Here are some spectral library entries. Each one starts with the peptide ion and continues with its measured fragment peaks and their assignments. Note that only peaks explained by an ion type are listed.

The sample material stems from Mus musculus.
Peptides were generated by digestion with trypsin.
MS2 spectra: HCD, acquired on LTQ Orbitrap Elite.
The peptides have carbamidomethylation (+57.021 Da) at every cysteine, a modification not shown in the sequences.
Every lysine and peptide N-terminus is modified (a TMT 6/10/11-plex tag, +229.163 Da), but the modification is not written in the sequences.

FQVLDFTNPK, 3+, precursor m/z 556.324
120.0810 71 imm(F),
230.1701 100 whole tag,
237.1683 19 y(2)++,
376.2757 87 y(1),
377.2383 14 b(1),
418.2506 12 y(5)++,
473.3291 79 y(2),
505.2980 47 b(2),
576.3724 14 a(3),
604.3679 48 b(3),
717.4498 16 b(4),
832.4772 72 b(5)
Probability: 99%

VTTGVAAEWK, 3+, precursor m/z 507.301
102.0552 7 imm(E),
115.0867 6 internal AA-CO,
143.0817 5 internal AA,
159.0919 31 imm(W),
173.0922 7 internal AE-CO,
201.0870 6 internal AE,
230.1705 29 whole tag,
273.1677 16 y(2)-NH3++,
281.6813 3 y(2)++,
301.2437 10 a(1),
329.2387 19 b(1),
376.2757 81 y(1),
412.2784 2 b(2)-H2O,
430.2867 9 b(2),
503.3387 2 a(3),
513.3219 5 b(3)-H2O,
531.3348 14 b(3),
545.3258 4 y(2)-NH3,
560.3643 4 a(4),
562.3552 67 y(2),
570.3455 7 b(4)-H2O,
588.3558 100 b(4),
659.4294 25 a(5),
673.3873 9 y(3)-H2O,
687.4241 70 b(5),
691.3982 20 y(3),
730.4631 2 a(6),
758.4612 37 b(6),
762.4337 9 y(4),
829.4992 11 b(7),
833.4755 3 y(5),
958.5385 4 b(8)
Probability: 99%

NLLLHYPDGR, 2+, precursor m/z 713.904
110.0714 40 imm(H),
112.0868 3 imm(R-NH3),
136.0758 6 imm(Y),
158.0925 8 y(1)-NH3,
175.1194 15 y(1),
185.0917 3 internal PD-CO,
213.0874 8 internal PD,
215.1142 10 y(2)-NH3,
223.1548 3 internal LH-CO,
230.1704 85 whole tag,
232.1406 100 y(2),
251.1504 8 internal LH,
270.1085 4 internal PDG,
273.1355 12 internal HY-CO,
301.1299 12 internal HY,
316.2187 13 a(1),
330.1392 5 y(3)-NH3,
344.2130 41 b(1),
364.2357 6 internal LLH,
414.2117 6 internal LHY,
427.1935 13 y(4)-NH3,
429.3027 19 a(2),
444.2195 14 y(4),
457.2973 47 b(2),
542.3867 6 a(3),
570.3820 53 b(3),
590.2607 3 y(5)-NH3,
607.2847 8 y(5),
655.4712 4 a(4),
683.4663 35 b(4),
744.3410 7 y(6),
820.5243 7 b(5),
857.4220 4 y(7)
Probability: 99%

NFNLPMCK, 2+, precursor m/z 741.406
120.0810 5 imm(F),
230.1704 100 whole tag,
316.2182 12 a(1),
344.2127 32 b(1),
376.2777 17 y(1),
463.2896 14 a(2),
491.2809 19 b(2),
536.3085 16 y(2),
577.3279 17 a(3),
588.2984 4 b(3)-NH3,
605.3258 54 b(3),
667.3442 5 y(3),
690.4147 19 a(4),
718.4169 17 b(4),
764.3990 51 y(4)
Probability: 99%